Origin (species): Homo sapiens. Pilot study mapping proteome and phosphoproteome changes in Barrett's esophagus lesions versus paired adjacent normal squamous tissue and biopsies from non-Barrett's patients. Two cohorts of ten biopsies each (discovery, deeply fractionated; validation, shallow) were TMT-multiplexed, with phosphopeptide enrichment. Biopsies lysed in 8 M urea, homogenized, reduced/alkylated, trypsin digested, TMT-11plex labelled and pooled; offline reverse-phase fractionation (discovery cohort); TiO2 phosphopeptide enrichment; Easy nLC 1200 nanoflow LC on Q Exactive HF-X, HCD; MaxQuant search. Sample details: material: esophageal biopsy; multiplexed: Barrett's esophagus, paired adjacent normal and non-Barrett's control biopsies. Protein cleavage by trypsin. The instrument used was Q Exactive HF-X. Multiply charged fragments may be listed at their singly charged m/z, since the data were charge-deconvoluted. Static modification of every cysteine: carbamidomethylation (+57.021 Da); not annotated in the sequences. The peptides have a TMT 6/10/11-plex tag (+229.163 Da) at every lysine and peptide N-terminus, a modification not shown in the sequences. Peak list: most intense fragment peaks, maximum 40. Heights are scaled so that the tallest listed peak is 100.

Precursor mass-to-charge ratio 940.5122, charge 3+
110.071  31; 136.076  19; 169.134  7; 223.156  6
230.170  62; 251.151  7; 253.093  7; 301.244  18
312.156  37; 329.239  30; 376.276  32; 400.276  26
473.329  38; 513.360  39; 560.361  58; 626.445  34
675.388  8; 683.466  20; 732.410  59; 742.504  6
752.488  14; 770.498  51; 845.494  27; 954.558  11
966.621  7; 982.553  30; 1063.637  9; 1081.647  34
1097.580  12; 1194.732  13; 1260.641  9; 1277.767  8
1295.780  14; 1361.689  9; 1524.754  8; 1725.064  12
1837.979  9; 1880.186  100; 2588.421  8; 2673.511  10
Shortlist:
  VALIGSPVDLTYTYDHLGDSPK (confidence 99%)
Monoisotopic mass: 2818.5159 Da; Mass error: -0.4 ppm; Bonds covered: 20 of 21; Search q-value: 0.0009; Protein: NADH-ubiquinone oxidoreductase 75 kDa subunit, mitochondrial (NDUFS1, P28331); Residues: 429-450; Protein's organism: Homo sapiens; Order not shown by the fragments: P7-V8
Explained peaks:
ion	m/z
immonium H	110.071
immonium Y	136.076
internal-HL-CO	223.156
tag ion	230.170
internal-HL	251.151
internal-DH	253.093
a1	301.244
internal-PVD	312.156
b1	329.239
y1	376.276
b2	400.276
y2	473.329
b3	513.360
y3	560.361
b4	626.445
y4	675.388
b5	683.466
y5	732.410
a6	742.504
b6-H2O	752.488
b6	770.498
y6	845.494
b8	966.621
y7	982.553
b9-H2O	1063.637
b9	1081.647
y8	1097.580
b10	1194.732
y9	1260.641
b11-H2O	1277.767
b11	1295.780
y10	1361.689
y11	1524.754
b15	1837.979